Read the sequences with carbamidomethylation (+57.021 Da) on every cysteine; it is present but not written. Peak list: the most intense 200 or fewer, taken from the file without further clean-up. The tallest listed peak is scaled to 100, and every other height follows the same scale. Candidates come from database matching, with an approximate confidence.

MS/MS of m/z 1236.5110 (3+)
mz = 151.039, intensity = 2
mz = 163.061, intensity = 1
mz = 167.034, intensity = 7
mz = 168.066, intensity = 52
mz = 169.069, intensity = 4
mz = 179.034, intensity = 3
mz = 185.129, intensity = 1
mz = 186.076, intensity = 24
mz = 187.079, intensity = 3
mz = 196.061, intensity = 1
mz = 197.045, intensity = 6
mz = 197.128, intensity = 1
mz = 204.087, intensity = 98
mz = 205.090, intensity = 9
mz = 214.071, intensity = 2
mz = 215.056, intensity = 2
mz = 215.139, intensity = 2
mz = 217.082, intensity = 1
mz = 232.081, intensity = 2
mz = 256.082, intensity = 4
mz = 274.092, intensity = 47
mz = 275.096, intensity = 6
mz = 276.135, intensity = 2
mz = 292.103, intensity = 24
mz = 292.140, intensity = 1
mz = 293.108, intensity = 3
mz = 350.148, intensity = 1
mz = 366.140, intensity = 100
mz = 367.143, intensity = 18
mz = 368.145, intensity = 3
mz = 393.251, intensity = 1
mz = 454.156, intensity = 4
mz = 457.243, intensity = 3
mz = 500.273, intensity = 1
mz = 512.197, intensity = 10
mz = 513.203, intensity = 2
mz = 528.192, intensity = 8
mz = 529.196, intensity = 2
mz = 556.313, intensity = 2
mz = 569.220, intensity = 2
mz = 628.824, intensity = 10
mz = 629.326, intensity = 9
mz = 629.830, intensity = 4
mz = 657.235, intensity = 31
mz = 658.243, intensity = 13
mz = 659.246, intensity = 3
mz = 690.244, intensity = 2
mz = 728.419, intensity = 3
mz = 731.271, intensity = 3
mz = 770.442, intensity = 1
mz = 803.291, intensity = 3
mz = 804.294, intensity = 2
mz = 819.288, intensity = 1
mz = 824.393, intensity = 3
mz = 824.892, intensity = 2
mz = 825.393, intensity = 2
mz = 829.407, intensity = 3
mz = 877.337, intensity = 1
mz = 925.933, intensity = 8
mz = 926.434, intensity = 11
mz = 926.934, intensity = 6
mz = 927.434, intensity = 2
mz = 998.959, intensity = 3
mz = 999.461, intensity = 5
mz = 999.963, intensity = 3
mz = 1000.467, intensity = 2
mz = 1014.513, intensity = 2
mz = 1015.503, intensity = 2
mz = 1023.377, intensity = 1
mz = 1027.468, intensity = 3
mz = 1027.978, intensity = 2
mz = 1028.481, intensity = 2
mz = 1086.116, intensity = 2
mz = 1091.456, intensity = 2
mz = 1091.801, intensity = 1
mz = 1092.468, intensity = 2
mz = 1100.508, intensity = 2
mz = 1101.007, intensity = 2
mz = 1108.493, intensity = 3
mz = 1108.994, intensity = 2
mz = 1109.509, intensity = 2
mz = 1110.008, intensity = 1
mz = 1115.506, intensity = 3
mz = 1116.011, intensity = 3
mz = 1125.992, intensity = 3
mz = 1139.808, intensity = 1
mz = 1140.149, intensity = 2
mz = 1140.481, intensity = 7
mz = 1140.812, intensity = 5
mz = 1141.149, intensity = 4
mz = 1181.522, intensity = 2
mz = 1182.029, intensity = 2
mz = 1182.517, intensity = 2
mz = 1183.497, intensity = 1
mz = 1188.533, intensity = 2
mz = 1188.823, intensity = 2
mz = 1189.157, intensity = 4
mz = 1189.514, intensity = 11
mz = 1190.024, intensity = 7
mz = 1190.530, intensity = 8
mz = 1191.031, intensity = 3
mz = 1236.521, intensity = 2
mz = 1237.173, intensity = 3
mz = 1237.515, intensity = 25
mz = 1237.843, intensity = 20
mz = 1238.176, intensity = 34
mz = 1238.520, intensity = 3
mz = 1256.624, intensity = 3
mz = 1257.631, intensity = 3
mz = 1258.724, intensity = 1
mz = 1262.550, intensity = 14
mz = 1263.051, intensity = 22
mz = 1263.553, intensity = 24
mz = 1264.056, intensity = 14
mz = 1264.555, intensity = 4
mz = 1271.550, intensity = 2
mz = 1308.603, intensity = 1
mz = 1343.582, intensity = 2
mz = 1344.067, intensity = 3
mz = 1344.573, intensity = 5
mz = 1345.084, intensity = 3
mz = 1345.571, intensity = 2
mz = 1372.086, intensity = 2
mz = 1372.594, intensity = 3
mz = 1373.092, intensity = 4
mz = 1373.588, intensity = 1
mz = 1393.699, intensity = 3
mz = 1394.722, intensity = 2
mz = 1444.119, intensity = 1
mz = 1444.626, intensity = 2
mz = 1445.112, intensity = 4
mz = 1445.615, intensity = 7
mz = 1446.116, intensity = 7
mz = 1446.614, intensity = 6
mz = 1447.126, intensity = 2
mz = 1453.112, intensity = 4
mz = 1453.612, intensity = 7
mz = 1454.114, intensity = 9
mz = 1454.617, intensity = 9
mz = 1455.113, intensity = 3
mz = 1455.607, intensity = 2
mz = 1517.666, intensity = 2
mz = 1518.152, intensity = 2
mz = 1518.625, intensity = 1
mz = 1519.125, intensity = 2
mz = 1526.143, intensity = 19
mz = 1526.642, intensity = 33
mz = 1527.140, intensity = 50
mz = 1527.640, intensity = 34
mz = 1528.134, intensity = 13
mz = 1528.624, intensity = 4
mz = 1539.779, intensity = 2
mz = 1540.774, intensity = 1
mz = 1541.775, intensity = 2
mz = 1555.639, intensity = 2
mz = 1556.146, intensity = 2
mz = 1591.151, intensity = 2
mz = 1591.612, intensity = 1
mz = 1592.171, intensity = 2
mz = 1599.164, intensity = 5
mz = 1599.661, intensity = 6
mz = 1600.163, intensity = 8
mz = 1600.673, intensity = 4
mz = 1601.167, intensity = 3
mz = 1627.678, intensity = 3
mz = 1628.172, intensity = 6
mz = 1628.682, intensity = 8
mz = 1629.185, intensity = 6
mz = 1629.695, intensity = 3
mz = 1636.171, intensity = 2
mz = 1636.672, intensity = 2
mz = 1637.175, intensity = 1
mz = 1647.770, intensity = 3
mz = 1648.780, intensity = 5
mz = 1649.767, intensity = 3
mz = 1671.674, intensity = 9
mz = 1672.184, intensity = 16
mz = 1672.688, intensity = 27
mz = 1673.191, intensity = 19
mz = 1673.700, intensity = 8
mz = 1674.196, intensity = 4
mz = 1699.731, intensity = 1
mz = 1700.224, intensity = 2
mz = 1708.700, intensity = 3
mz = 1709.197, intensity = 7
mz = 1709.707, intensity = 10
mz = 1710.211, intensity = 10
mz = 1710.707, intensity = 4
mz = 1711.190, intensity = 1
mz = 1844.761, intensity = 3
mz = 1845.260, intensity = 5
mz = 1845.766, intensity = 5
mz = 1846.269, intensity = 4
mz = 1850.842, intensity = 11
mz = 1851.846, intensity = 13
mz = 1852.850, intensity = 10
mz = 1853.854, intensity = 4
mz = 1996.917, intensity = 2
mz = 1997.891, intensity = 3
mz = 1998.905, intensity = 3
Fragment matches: y3 at 393.251, y3^2+ at 197.128, y4 at 556.313, y7 at 829.407, y10 at 1188.533, b2 at 185.129, b10 at 1092.468, y8-NH3 at 926.434, y13-NH3 at 1517.666, oxonium HexNAc-2H2O at 168.066, oxonium HexNAc-H2O at 186.076, oxonium HexNAc at 204.087, oxonium NeuAc-H2O at 274.092, oxonium NeuAc at 292.103, oxonium HexHexNAc at 366.140, oxonium HexHexNAcFuc at 512.197, oxonium Hex2HexNAc at 528.192, oxonium HexHexNAcNeuAc at 657.235, Y0^2+ at 824.393, Y1^2+ at 925.933, Y1+Fuc^2+ at 998.959, Y2^2+ at 1027.468, Y2+Fuc^2+ at 1100.508, Y3^2+ at 1108.493, Y4^2+ at 1189.514, Y0 at 1647.770, Y1 at 1850.842, Y1+Fuc at 1996.917, internal SE at 217.082, internal FQ at 276.135, oxonium HexNAc-2H2O iso1 at 169.069, oxonium HexNAc-H2O iso1 at 187.079, oxonium HexNAc iso1 at 205.090, oxonium NeuAc-H2O iso1 at 275.096, oxonium NeuAc iso1 at 293.108, oxonium HexHexNAc iso1 at 367.143, oxonium HexHexNAc iso2 at 368.145, oxonium HexHexNAcFuc iso1 at 513.203, oxonium Hex2HexNAc iso1 at 529.196, oxonium HexHexNAcNeuAc iso1 at 658.243, oxonium HexHexNAcNeuAc iso2 at 659.246, Y0^2+ iso1 at 824.892, Y0^2+ iso2 at 825.393, y8-NH3 iso1 at 927.434, Y1+Fuc^2+ iso1 at 999.461, Y1+Fuc^2+ iso2 at 999.963, Y1+Fuc^2+ iso3 at 1000.467, Y2^2+ iso1 at 1027.978, Y2^2+ iso2 at 1028.481, Y2+Fuc^2+ iso1 at 1101.007, Y3^2+ iso1 at 1108.994, Y4^2+ iso1 at 1190.024, Y4^2+ iso2 at 1190.530, Y4^2+ iso3 at 1191.031, Y0 iso1 at 1648.780, Y1 iso1 at 1851.846, Y1 iso2 at 1852.850, Y1 iso3 at 1853.854
Peptide candidates:
1. LAFQNMN[Glycan:HexNAc4Hex5Fuc1NeuAc1]GSEYFVK - good, 90%
Chemical formula: C154H239N23O79S
Theoretical neutral mass: 3706.5112 Da
Explained intensity: 44%
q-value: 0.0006
Species: Homo sapiens
Neutral mass: 3706.511 Da
Stretches of unproven order: L1-A2, F3-Q4, N5-N7, G8-E10, F12-K14

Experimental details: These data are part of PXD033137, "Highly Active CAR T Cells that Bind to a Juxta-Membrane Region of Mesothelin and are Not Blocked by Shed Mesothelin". The sample material stems from Homo sapiens. Conditions of this sample: extract: anti-MSLN affinity-purified shed MSLN, trypsin digest; fraction: fraction 4. Digestion protease: trypsin. The instrument used was Orbitrap Fusion.